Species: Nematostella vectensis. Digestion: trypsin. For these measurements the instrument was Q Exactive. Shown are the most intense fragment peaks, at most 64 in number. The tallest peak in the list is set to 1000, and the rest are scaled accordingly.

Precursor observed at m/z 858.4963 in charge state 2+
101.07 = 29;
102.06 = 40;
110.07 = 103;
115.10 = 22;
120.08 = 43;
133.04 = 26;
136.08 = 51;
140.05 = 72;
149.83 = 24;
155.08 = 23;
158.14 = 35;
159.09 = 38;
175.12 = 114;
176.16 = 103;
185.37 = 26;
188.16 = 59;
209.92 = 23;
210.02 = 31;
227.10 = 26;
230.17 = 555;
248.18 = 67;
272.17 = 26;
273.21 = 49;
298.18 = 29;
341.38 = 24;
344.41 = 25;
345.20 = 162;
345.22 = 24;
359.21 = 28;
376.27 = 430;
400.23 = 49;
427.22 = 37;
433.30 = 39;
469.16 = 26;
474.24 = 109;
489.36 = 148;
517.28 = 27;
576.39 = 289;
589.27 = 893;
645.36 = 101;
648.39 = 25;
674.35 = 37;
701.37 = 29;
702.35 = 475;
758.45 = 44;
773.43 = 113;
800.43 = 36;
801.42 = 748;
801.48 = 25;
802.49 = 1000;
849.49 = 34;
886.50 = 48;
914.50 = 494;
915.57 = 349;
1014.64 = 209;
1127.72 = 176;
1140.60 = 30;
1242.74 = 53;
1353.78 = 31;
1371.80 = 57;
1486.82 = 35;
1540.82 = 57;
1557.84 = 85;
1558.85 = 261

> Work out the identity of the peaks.
mz,ion
102.06,immonium E
227.10,int. PE
230.17,intact tag
345.20,b1
376.27,y1
427.22,int. LPES
474.24,b2
489.36,y2
576.39,y3
589.27,b3
674.35,a4
702.35,b4
773.43,a5
801.42,b5
802.49,y5
849.49,parent-18(2+)
886.50,a6
914.50,b6
915.57,y6
1014.64,y7
1127.72,y8
1140.60,b8
1242.74,y9
1353.78,y10-18
1371.80,y10

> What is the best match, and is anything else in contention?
{"(+229.16)-DEDIVLPESLK(+229.16)": 0.99}

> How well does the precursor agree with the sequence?
Error +1.3 ppm vs. calculated m/z 858.4952.